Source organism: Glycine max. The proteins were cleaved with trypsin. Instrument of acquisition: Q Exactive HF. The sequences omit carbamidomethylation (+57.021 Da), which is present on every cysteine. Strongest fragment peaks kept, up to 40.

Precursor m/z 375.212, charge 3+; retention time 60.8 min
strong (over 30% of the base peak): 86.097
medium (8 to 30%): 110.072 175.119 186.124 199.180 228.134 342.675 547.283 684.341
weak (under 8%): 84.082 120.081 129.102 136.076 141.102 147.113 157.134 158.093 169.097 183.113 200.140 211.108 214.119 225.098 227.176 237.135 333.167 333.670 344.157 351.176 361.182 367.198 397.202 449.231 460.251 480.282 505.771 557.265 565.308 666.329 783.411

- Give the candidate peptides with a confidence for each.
  LLNVHSVADR
Conf.: confident, 99%
Could also be: none in contention

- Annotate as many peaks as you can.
  86.097 (Imm-L/I), 110.072 (Imm-H), 547.283 (y5), 175.119 (y1), 684.341 (y6), 199.180 (a2), 228.134 (int. LN), 342.675 (y6²⁺), 186.124 (int. NV-CO), 460.251 (y4), 333.670 (y6-H2O²⁺), 361.182 (y3), 225.098 (int. HS), 237.135 (int. VH), 227.176 (b2), 783.411 (y7), 344.157 (y3-NH3), 158.093 (y1-NH3), 200.140 (int. LN-CO), 351.176 (int. NVH), 214.119 (int. NV), 449.231 (y8²⁺), 505.771 (y9²⁺), 666.329 (y6-H2O)

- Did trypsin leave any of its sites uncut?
  Zero missed sites.

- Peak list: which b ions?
  b2.

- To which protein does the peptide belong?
  Ferritin-1, chloroplastic (P19976), residues 191 to 200 (not unique: other genes encoding it, 6).